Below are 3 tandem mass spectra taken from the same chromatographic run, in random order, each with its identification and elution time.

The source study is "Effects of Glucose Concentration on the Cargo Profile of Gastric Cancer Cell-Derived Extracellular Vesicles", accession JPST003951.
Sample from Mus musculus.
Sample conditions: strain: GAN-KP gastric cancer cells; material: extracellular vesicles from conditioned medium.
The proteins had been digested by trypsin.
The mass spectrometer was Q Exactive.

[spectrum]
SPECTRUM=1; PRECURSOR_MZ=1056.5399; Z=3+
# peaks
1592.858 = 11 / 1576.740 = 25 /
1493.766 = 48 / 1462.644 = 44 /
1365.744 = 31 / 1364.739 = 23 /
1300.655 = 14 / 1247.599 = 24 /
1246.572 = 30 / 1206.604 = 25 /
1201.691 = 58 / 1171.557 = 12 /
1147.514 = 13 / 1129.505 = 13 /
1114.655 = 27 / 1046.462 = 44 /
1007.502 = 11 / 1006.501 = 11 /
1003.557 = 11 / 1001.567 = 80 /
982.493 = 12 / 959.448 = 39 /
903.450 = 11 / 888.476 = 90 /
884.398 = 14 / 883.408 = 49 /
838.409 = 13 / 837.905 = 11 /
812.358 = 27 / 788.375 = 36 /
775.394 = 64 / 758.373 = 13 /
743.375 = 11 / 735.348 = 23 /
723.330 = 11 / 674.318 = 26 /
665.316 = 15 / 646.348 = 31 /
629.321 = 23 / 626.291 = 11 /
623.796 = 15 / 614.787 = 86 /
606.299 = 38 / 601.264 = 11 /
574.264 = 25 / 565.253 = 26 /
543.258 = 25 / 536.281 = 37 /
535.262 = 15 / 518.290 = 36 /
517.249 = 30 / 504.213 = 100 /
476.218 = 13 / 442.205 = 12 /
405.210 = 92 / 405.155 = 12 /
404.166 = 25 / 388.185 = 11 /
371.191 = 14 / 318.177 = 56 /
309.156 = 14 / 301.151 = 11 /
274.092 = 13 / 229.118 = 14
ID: VGEM(ox)APPNAYTVTDLVEYSIIIEQLSNGK (secure, 99%)
Annotated peaks:
229.12,int DL
301.15,y3-NH3
309.16,int PPN
318.18,y3
371.19,int IEQ
388.19,y4-NH3
405.21,y4
476.22,a5
504.21,b5
518.29,y5
543.26,int PPNAY
601.26,b6
629.32,y6-NH3
646.35,y6
758.37,y7-NH3
775.39,y7
812.36,b8
883.41,b9
888.48,y8
1001.57,y9
1046.46,b10
1114.66,y10
1129.51,b11-H2O
1147.51,b11
1201.69,y11
1246.57,b12
1364.74,y12
1365.74,y12 M+1
1462.64,b14
1493.77,y13
1592.86,y14
Elution time: 80.1 minutes

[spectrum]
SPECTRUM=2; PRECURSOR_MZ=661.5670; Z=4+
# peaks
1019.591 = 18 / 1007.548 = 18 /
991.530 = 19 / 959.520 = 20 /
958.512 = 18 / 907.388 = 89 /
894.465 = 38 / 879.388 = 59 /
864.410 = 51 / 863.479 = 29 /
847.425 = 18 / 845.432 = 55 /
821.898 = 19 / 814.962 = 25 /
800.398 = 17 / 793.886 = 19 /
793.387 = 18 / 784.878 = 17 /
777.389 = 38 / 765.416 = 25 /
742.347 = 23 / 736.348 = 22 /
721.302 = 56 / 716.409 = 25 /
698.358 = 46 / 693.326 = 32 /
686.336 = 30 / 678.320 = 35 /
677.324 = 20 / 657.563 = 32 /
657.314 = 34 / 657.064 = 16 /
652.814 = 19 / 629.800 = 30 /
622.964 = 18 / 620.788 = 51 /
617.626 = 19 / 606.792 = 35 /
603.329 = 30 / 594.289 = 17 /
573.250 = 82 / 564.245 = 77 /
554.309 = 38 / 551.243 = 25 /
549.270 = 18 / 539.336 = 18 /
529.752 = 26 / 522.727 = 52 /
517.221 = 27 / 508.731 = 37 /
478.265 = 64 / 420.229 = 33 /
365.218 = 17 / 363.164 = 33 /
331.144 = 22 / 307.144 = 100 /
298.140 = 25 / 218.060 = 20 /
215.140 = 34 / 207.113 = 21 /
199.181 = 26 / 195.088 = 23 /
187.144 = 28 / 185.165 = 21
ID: RC(cam)EAFGWHTIIVDGHSVEELC(cam)K (secure, 99%)
Annotated peaks:
187.14,int TI-CO
195.09,int GH
215.14,int TI
307.14,y2
331.14,y5-NH3 2+
420.23,y3
517.22,b4
522.73,b8 2+
529.75,y9 2+
549.27,y4
564.25,b9-H2O 2+
573.25,b9 2+
620.79,b10-H2O 2+
622.96,b16 3+
629.80,b10 2+
657.06,p-H2O 4+
657.31,p-NH3 4+
657.56,p-NH3 4+ M+1
677.32,b11-H2O 2+
678.32,y5
686.34,b11 2+
721.30,b6
777.39,y6
784.88,b13-NH3 2+
793.39,b13 2+
793.89,b13 2+ M+1
800.40,y14 2+
821.90,b14 2+
864.41,y7
907.39,b7
Elution time: 40.8 minutes

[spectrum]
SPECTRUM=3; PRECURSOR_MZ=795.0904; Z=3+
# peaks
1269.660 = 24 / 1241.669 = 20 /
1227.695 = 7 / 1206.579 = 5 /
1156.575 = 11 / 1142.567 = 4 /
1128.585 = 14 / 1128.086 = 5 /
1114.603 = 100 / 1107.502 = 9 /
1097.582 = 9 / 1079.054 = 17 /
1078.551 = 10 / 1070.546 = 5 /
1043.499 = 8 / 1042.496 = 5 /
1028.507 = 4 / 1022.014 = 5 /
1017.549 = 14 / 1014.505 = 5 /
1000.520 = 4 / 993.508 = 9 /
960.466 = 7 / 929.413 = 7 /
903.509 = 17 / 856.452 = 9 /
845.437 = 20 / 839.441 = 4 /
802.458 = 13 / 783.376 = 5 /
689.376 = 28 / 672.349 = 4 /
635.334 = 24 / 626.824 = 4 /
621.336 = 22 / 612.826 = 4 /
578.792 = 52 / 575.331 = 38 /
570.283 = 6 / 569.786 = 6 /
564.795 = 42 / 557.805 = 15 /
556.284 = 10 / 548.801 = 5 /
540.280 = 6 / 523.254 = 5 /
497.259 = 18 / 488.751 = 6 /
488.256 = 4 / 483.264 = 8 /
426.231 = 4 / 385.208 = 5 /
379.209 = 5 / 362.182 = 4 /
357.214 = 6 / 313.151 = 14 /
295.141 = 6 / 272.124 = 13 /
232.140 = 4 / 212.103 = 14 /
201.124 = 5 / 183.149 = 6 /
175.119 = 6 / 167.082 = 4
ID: KVIEDRDHYIPNTLNPVFGR (secure, 99%)
Annotated peaks:
175.12,y1
212.10,int PN
232.14,y2
295.14,int PNT-H2O
313.15,int PNT
362.18,y3-NH3
379.21,y3
488.26,b8-H2O 2+
488.75,b8-NH3 2+
497.26,b8 2+
540.28,int PNTLN
548.80,y10-H2O 2+
557.81,y10 2+
569.79,b9-H2O 2+
570.28,b9-NH3 2+
575.33,y5
578.79,b9 2+
626.82,b10-NH3 2+
635.33,b10 2+
672.35,y6-NH3
689.38,y6
802.46,y7
856.45,b7
903.51,y8
993.51,b8
1000.52,y9-NH3
1017.55,y9
1022.01,y17 2+
1078.55,y18 2+
1079.05,y18 2+ M+1
1097.58,y10-NH3
1114.60,y10
1128.09,y19 2+
1128.59,a9
1156.58,b9
1227.70,y11
1241.67,a10
1269.66,b10
Elution time: 35.6 minutes